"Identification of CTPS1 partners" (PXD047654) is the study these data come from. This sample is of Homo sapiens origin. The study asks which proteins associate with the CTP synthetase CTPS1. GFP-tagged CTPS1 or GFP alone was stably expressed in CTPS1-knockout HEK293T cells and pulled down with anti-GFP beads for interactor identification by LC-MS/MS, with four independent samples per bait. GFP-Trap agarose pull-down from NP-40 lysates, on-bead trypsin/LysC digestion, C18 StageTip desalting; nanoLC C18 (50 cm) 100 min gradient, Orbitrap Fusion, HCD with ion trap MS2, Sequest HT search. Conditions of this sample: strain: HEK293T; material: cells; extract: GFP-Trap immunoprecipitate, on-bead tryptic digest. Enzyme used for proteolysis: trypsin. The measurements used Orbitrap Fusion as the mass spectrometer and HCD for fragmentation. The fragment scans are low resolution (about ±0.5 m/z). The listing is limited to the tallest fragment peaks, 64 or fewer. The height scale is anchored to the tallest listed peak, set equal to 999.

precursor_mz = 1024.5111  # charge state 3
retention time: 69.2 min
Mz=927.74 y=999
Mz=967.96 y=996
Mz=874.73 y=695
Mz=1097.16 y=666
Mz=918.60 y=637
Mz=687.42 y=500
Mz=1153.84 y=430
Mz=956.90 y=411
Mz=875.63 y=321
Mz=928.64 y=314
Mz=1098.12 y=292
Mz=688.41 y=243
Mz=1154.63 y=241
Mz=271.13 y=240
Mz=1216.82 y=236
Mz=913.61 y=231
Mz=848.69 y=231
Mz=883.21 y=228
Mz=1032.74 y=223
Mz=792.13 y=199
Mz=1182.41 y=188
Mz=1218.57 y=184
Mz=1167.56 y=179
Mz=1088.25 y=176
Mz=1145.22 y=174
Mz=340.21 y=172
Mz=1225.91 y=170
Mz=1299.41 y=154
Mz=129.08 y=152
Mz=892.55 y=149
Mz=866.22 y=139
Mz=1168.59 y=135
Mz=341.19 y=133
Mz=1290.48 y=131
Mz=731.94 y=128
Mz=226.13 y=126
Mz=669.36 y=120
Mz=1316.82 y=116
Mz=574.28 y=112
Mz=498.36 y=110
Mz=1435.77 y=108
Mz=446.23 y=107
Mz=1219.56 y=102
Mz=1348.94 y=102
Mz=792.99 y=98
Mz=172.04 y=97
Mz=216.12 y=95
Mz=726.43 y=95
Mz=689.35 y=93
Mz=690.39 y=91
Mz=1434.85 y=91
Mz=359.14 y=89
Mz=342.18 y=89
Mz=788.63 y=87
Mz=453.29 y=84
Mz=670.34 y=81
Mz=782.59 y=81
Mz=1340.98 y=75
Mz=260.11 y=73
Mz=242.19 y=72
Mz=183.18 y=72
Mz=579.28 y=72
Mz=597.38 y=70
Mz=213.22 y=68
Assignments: 1218.57 = y12, 260.11 = b3 +GDS, 359.14 = b4 +V, 446.23 = b5 +S, 574.28 = b6 +K, 687.42 = b7 +L, 792.13 = b16^2+, 848.69 = b17^2+ +L, 927.74 = b19^2+ +SA, 1032.74 = b21^2+ +PL, 1097.16 = b22^2+ +E, 731.94 = b22^3+, 1182.41 = b24^2+ +LG, 788.63 = b24^3+, 1225.91 = b25^2+ +S, 1299.41 = b26^2+ +M[+15.9949], 1348.94 = b27^2+ +V, 956.90 = b29^3+ +NG, 242.19 = b3-H2O, 669.36 = b7-H2O, 1435.77 = b15-H2O, 883.21 = b18-H2O^2+, 918.60 = b19-H2O^2+, 1088.25 = b22-H2O^2+, 1216.82 = b25-H2O^2+, 1153.84 = b23^2+ or b12, 688.41 = b7 isotope, 1219.56 = y12 isotope
Proposed peptides:
* GDSVSKLPKGPSENGELSAPLELGSM[+15.9949]VNGVS, probability 99%
Modified residues: oxidation on M26 | Chemical formula: C129H215N35O49S | Precursor error: -0.5 ppm | Explained intensity: 52% | Cleavages seen: 15 of 30 | Source protein: RNA-binding protein FXR2 (FXR2, P51116) | Residues: 643-673 | Taxon: Homo sapiens | Precursor neutral mass: 3070.511 Da | Residues whose order the peaks leave open: G1-S3, P8-E16, S18-A19, P20-L21, L23-G24, N28-G29, V30-S31